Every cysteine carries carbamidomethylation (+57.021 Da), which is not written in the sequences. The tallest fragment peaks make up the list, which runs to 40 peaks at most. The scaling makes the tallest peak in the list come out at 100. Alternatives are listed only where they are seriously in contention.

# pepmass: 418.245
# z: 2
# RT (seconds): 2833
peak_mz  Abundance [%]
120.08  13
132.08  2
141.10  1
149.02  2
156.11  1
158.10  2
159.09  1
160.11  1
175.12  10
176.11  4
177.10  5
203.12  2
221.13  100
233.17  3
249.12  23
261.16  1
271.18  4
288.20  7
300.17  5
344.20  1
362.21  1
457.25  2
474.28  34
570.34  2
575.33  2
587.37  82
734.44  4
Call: TFLWIR
Probability: 99%
Mods: none; Molecular formula: C42H62N10O8; Monoisotopic mass: 834.4752 Da; Explained intensity: 93%; Species: Homo sapiens; Order not shown by the fragments: none
Labelled peaks: immonium F at 120.08, immonium W at 159.09, y1+ at 175.12, a2+ at 221.13, int FL-CO at 233.17, b2+ at 249.12, int FL at 261.16, y2-NH3+ at 271.18, y2+ at 288.20, int LW at 300.17, b3-H2O+ at 344.20, b3+ at 362.21, y3-NH3+ at 457.25, y3+ at 474.28, y4-NH3+ at 570.34, y4+ at 587.37, y5+ at 734.44

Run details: Derived from Homo sapiens. Peptides were generated by digestion with trypsin. Fragmented using HCD.